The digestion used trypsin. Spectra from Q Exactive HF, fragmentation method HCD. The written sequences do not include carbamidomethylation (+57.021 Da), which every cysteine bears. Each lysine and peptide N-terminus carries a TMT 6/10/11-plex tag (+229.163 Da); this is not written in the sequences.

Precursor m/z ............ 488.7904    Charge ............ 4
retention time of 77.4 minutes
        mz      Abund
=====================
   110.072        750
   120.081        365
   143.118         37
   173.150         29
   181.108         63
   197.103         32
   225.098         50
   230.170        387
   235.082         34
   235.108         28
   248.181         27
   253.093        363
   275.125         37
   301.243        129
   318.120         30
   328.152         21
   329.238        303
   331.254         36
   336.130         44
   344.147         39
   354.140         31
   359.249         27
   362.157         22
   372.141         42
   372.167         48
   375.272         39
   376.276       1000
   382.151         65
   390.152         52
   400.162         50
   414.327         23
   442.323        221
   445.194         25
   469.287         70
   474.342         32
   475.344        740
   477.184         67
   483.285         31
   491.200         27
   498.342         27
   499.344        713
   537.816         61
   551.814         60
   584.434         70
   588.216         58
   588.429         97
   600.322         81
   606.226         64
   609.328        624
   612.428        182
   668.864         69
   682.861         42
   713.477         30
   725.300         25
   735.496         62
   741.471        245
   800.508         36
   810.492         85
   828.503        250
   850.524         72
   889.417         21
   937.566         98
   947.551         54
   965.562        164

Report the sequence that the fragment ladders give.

The precursor is at m/z 488.7904, its charge is 4+, and its neutral mass is 1951.132 Da.

Start at 19.018 (water plus a proton) and follow the y series from the C-terminus:
y1 376.276: +357.258 = K(+229.16)
y2 475.344: +99.068 = V
y3 588.429: +113.085 = L/I
y4 735.496: +147.067 = F
y5 850.524: +115.028 = D
Delta mass, final y ion to intact peptide (MH+): 1101.62 = a stretch that the mass alone does not identify

b ions read from the N-terminal end; the starting point is a proton (1.007):
b1 329.238: +328.231 = V with the terminal +229.16
b2 442.323: +113.085 = L/I
b3 499.344: +57.021 = G
b4 612.428: +113.084 = L/I
b5 741.471: +129.043 = E
b6 828.503: +87.032 = S
b7 965.562: +137.059 = H

Joining the ladders at b 965.562 and y 850.524: 137.06 = H

This spectrum was matched to VLGIESHHDFLVK, which has a computed mass of 1951.130 Da. The masses do not tell L from I, so that choice is not read from the ladders.

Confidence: very strong
Peak identities: 376.28 [y1], 110.07 [imm(H)], 475.34 [y2], 499.34 [b3], 609.33 [b9²⁺], 230.17 [cleaved tag], 120.08 [imm(F)], 253.09 [int. HD], 329.24 [b1], 828.50 [b6], 741.47 [b5], 442.32 [b2], 612.43 [b4], 965.56 [b7], 301.24 [a1], 937.57 [a7], 588.43 [y3], 810.49 [b6-H2O], 600.32 [b9-H2O²⁺], 850.52 [y5], 584.43 [a4], 477.18 [int. SHHD], 735.50 [y4], 551.81 [b8²⁺], 947.55 [b7-H2O], 390.15 [int. HHD], 400.16 [int. HDF], 225.10 [int. SH], 336.13 [int. ESH-H2O], 682.86 [b10²⁺], 344.15 [int. SHH-H2O], 275.13 [int. HH], 800.51 [a6], 197.10 [int. SH-CO], 483.29 [b7²⁺], 354.14 [int. ESH], 713.48 [a5], 359.25 [y1-NH3], 491.20 [int. ESHH], 414.33 [a2], 362.16 [int. SHH]